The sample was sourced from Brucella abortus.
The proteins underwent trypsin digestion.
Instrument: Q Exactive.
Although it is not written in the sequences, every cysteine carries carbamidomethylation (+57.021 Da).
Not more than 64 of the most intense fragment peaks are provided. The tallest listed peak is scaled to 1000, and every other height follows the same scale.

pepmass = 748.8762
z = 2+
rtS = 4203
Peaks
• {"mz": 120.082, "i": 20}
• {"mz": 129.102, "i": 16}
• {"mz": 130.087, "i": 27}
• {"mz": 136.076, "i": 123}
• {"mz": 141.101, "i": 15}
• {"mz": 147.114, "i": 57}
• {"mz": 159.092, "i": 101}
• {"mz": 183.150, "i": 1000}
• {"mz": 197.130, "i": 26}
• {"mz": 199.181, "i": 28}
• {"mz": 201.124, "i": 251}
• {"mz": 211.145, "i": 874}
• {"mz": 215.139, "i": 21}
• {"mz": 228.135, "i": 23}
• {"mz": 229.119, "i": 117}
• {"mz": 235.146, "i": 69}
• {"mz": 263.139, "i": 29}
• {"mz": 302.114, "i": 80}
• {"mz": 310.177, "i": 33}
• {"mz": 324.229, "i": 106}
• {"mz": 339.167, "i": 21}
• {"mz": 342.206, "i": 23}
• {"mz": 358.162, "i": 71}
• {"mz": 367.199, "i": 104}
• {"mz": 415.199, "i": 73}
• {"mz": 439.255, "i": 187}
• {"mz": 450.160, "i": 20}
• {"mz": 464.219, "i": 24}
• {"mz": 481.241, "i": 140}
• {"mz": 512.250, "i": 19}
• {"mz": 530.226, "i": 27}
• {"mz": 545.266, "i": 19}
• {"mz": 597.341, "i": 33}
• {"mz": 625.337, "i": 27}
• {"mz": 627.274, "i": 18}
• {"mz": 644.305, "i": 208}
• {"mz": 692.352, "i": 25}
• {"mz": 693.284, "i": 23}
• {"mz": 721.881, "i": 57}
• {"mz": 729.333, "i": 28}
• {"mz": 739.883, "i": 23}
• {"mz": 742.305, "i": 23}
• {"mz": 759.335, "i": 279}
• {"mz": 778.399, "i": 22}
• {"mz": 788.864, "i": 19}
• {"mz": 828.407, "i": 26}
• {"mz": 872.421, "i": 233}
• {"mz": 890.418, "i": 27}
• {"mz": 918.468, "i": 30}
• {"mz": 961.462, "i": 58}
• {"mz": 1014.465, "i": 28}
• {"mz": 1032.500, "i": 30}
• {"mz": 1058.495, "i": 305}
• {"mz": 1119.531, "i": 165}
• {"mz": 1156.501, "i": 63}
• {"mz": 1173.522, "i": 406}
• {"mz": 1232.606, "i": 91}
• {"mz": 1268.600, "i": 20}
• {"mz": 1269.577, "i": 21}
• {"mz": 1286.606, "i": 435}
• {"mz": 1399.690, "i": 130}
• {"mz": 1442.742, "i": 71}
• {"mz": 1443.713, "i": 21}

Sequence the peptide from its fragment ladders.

The precursor, m/z 748.8762 with charge state 2+, has neutral mass 1495.738 Da.

y ladder, read from the C-terminal end, beginning with water plus a proton (19.018):
y1 147.114: +128.096 = K
y2 310.177: +163.063 = Y
y3 367.199: +57.022 = G
y4 481.241: +114.042 = N
y5 644.305: +163.064 = Y
y6 759.335: +115.030 = D
y7 872.421: +113.086 = L/I
y8 1058.495: +186.074 = W
y9 1173.522: +115.027 = D
y10 1286.606: +113.084 = L/I
y11 1399.690: +113.084 = L/I
From the final y ion to the whole peptide (MH+): 97.06 = P

b series, N-terminal end first, starting from the mass of a proton (1.007):
b2 211.145: +210.138 = a gap that may be L/I + P (this step gives no order)
b3 324.229: +113.084 = L/I
b4 439.255: +115.026 = D
b5 625.337: +186.082 = W

The peptide matched here is PLIDWLDYNGYK; its mass is calculated as 1495.735 Da. Note that the steps do not separate L from I.

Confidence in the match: secure, 99%
Explained peaks: y1-H2O 129.102, y1-NH3 130.087, Y immonium 136.076, y1 147.114, W immonium 159.092, a2 183.150, ID-CO internal 201.124, b2 211.145, ID internal 229.119, DW internal 302.114, y2 310.177, b3 324.229, LID internal 342.206, y3 367.199, IDW internal 415.199, b4 439.255, DYNG internal 450.160, y4-NH3 464.219, y4 481.241, DWLD internal 530.226, a5 597.341, b5 625.337, y5-NH3 627.274, y5 644.305, y6-NH3 742.305, y6 759.335, y7 872.421, y8 1058.495, y9-NH3 1156.501, y9 1173.522, y10-H2O 1268.600, y10-NH3 1269.577, y10 1286.606, y11 1399.690